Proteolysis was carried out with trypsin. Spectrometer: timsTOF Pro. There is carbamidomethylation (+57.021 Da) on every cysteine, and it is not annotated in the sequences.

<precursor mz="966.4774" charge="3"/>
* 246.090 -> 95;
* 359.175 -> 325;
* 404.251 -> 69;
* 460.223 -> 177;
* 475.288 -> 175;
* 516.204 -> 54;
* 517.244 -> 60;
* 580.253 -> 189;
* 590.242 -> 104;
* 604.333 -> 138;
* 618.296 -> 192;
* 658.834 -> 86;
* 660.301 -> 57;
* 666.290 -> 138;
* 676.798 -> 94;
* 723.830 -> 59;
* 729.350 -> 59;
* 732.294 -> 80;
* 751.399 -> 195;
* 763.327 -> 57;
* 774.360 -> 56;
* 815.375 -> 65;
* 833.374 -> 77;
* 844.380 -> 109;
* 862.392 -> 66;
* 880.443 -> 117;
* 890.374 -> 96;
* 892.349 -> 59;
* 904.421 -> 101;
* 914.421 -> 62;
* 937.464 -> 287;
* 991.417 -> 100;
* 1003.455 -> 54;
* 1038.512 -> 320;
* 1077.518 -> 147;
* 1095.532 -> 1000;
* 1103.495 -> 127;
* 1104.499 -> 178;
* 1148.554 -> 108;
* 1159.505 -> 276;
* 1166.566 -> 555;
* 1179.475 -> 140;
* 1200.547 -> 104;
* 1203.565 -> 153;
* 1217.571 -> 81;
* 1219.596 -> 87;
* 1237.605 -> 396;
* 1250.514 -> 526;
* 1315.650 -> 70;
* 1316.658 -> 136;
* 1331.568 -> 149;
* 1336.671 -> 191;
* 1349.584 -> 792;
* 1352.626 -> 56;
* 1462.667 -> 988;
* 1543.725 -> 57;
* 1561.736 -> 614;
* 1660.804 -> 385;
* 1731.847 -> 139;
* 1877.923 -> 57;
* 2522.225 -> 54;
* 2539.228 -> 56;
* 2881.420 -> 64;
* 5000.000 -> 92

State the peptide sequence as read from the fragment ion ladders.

The precursor is at m/z 966.4774, its charge is 3+, and its neutral mass is 2896.410 Da.

The y series is read from the C-terminus and starts from water plus a proton (19.018):
y? 404.251: +385.233 = a gap that this step does not resolve
y? 475.288: +71.037 = A
y? 604.333: +129.045 = E
y? 751.399: +147.066 = F
y? 880.443: +129.044 = E
y? 937.464: +57.021 = G
y? 1038.512: +101.048 = T
y? 1095.532: +57.020 = G
y? 1166.566: +71.034 = A
y? 1237.605: +71.039 = A
y? 1336.671: +99.066 = V
y? 2539.228: +1202.557 = a gap that this step does not resolve
From the final y ion to the full peptide (MH+): 358.19 = a gap that this step does not resolve

Start at 1.007 (a proton) and follow the b series from the N-terminus:
b2 246.090: +245.083 = a mass that would fit M + N
b3 359.175: +113.085 = L/I
b4 460.223: +101.048 = T
b5 517.244: +57.021 = G
b6 618.296: +101.052 = T
b? 904.421: +286.125 = a gap that this step does not resolve
b? 1179.475: +275.054 = a mass that would fit C(+57.02) + D
b? 1250.514: +71.039 = A
b? 1349.584: +99.070 = V
b? 1462.667: +113.083 = L/I
b? 1561.736: +99.069 = V
b? 1660.804: +99.068 = V
b? 1731.847: +71.043 = A

That gives {245.083}LTGT{286.125}{275.054}AVLVVAAGTGEFEA{385.233}; these steps do not settle the rest. I and L are not distinguished.

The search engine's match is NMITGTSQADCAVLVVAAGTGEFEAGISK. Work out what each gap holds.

Gap 245.083 -> NM (245.083)
Gap 286.125 -> SQA (286.128)
Gap 275.054 -> DC[+57.0215] (275.058)
Gap 385.233 -> GISK (385.233)
The peptide's calculated mass is 2896.395 Da.

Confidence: 99%
Marked peaks: 246.09 = b2, 359.18 = b3, 404.25 = y4, 460.22 = b4, 475.29 = y5, 517.24 = b5, 604.33 = y6, 618.30 = b6, 751.40 = y7, 815.38 = b8-18, 880.44 = y8, 904.42 = b9, 937.46 = y9, 1038.51 = y10, 1077.52 = y11-18, 1095.53 = y11, 1148.55 = y12-18, 1166.57 = y12, 1179.48 = b11, 1219.60 = y25(2+), 1237.61 = y13, 1250.51 = b12, 1331.57 = b13-18, 1336.67 = y14, 1349.58 = b13, 1462.67 = b14, 1543.73 = b15-18, 1561.74 = b15, 1660.80 = b16, 1731.85 = b17, 2522.23 = y26-17, 2539.23 = y26